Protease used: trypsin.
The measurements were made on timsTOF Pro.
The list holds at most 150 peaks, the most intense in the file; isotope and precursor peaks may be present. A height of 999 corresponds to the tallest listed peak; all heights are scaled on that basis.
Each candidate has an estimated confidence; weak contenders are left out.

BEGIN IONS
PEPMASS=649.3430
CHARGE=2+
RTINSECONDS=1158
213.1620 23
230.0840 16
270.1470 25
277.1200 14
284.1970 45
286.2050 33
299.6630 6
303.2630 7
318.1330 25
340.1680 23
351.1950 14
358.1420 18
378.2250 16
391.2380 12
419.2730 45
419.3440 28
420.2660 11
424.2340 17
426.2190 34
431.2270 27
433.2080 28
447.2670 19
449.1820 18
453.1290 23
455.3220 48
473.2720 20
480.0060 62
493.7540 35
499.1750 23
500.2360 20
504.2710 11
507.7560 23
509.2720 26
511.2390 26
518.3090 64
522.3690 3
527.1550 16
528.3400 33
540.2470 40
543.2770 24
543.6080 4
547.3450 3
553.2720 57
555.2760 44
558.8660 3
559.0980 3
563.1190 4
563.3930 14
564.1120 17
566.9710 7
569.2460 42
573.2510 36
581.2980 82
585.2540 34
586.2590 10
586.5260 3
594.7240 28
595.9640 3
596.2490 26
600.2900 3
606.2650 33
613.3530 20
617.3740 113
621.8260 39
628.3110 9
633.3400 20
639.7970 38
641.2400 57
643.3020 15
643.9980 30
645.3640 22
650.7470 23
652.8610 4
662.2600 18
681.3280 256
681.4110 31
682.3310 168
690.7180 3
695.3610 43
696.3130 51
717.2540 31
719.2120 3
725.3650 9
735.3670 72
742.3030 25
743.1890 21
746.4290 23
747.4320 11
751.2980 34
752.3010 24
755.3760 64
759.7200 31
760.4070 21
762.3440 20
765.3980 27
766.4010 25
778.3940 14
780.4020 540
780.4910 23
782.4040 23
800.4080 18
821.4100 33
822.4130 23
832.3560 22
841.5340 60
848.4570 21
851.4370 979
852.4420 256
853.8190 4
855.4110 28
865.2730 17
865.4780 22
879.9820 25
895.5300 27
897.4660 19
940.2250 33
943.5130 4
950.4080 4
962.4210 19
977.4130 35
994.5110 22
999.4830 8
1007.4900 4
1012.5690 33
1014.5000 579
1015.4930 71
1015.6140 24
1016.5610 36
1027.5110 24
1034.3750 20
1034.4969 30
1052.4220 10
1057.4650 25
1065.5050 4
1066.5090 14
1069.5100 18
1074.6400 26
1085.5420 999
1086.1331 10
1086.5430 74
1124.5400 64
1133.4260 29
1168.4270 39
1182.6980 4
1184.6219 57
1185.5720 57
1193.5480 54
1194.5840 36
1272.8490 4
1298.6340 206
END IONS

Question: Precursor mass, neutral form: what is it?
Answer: That works out to 1296.671 Da: (m/z − 1.00728) × 2.

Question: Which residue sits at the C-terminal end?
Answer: That is arginine (R).

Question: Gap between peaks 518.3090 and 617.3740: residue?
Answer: The spacing comes out at 99.0650. That corresponds to valine (V), residue mass 99.0684.

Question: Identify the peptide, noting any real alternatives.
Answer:
- IVAYAVQTNYR 99%

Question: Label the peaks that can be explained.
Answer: 213.1620 is b2, 284.1970 is b3, 426.2190 is y7²⁺, 447.2670 is b4, 507.7560 is y8²⁺, 518.3090 is b5, 543.2770 is y9²⁺, 553.2720 is y4, 617.3740 is b6, 681.3280 is y5, 682.3310 is y5 iso1, 780.4020 is y6, 851.4370 is y7, 852.4420 is y7 iso1, 1014.5000 is y8, 1085.5420 is y9, 1086.5430 is y9 iso1, 1184.6219 is y10

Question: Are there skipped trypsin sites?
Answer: No site was missed.

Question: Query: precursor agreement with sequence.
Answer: The mass error is -8.6 ppm, as the calculated m/z is 649.3486.